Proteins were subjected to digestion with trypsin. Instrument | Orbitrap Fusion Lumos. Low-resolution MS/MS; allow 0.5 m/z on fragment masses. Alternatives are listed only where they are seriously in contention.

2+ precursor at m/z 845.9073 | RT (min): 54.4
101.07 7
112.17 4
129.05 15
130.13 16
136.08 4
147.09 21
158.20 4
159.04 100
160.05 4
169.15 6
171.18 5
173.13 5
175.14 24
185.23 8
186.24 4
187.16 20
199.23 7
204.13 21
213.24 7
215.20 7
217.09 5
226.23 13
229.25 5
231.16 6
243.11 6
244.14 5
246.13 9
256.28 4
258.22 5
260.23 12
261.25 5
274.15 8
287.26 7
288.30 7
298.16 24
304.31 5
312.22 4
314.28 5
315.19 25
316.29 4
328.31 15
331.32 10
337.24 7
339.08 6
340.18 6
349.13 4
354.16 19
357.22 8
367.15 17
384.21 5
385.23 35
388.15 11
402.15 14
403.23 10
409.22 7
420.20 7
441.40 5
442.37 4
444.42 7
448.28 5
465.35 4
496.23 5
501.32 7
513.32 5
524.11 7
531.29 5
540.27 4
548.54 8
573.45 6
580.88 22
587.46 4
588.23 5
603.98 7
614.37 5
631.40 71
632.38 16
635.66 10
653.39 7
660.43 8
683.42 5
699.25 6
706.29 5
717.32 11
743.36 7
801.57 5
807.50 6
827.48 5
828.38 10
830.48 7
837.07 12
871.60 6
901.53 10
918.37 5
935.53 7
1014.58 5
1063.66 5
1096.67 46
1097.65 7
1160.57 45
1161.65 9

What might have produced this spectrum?
ESWQPQQM[Oxidation]SELALK
Probability correct: 0.99

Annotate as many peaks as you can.
y(1) 147.09, y(2) 260.23, y(3) 331.32, y(4) 444.42, y(5) 573.45, y(6) 660.43, y(7) 807.50, y(8) 935.53, y(9) 1063.66, y(10) 1160.57, y(10) 2+ 580.88, b(2) 217.09, b(4) 531.29, y(1)-H2O 129.05, y(1)-NH3 130.13, y(3)-NH3 314.28, b(3)-H2O 385.23, b(4)-H2O 513.32, p-H2O 2+ 837.07, W immonium 159.04, y(10) 13C 1161.65

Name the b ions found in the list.
b2 and b4.

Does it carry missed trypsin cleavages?
None present.

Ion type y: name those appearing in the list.
y1, y2, y3, y4, y5, y6, y7, y8, y9 and y10.